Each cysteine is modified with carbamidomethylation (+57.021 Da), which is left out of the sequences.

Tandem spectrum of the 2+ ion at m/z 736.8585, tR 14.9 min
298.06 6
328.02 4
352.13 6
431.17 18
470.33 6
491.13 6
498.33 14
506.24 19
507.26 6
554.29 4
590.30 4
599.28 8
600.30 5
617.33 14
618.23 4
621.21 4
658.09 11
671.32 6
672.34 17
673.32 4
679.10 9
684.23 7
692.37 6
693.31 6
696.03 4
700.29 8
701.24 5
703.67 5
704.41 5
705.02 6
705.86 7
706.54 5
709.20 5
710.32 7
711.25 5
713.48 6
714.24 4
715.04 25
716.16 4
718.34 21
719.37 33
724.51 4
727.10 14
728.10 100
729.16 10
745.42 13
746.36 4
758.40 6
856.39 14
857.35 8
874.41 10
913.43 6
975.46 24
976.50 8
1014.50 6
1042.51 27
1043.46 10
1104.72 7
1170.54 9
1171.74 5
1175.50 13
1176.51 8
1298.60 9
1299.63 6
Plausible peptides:
1. (fo)-LRAETEQGEQQR (prob. 90%)
Explained intensity: 52%
Source protein: Plectin (PLEC, Q15149)
Observed mass: 1471.702 Da
Order not shown by the fragments: L1-R2, A3-E4
Annotation: {"y3 +QQR": 431.17, "y5 +GE": 617.33, "y6 +Q": 745.42, "y7 +E": 874.41, "y8 +T": 975.46, "y10 +AE": 1175.50, "b2 +(fo)-LR": 298.06, "b4 +AE": 498.33, "b7 +TEQ": 856.39, "b8 +G": 913.43, "b9 +E": 1042.51, "b10 +Q": 1170.54, "b11 +Q": 1298.60, "b3-17": 352.13, "b6-18": 710.32, "a4": 470.33, "a9": 1014.50, "p-18^2+": 728.10, "y5 13C": 618.23, "y6 13C": 746.36, "y8 13C": 976.50, "b9 13C": 1043.46, "y10 13C": 1176.51, "b11 13C": 1299.63}

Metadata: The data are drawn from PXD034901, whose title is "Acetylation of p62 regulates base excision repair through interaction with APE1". Organism: Homo sapiens. Conditions of this sample: material: cells; genotype: Flag-p62 K264Q (acetylation-mimic) expression; treatment: pull-down bait Flag-p62-K264Q; extract: Flag-M2 affinity purification. Protease for the digest: trypsin. The measurements used LTQ Orbitrap Elite as the mass spectrometer and CID for fragmentation. Fragment m/z values are accurate only to about 0.5.